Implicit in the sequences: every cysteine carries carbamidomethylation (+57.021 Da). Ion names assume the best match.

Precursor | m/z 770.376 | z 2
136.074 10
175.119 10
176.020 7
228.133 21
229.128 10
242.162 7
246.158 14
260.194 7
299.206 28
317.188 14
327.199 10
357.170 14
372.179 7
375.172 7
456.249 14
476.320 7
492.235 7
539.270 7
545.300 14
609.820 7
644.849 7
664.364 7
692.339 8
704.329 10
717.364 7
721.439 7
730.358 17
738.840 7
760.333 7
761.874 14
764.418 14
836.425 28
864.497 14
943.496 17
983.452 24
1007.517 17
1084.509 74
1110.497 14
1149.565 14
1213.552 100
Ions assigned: 175.119 y1, 246.158 y2, 317.188 y3, 545.300 y5, 836.425 y7, 983.452 y8, 492.235 y8^2, 1084.509 y9, 1213.552 y10, 692.339 y12^2, 228.133 b3, 327.199 b4, 456.249 b5, 704.329 b7, 1110.497 b10, 229.128 y2-NH3, 299.206 a4, 761.874 precursor-NH3^2, 136.074 imm(Y)
Shortlist:
1) VGAVETM(+15.99)YQDLAAR, confident
PTMs: oxidation on M7; Chemical formula: C65H106N18O23S; Intensity explained: 68%; Bonds covered: 11 of 13; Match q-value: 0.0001; Neutral mass: 1538.737 Da

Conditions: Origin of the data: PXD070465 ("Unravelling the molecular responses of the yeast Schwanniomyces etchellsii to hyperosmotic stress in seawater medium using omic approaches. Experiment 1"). Experimental condition: organism: Schwanniomyces etchellsii; strain: CECT 11406; material: yeast cells. The proteins had been digested by trypsin. Instrument: TripleTOF 6600+.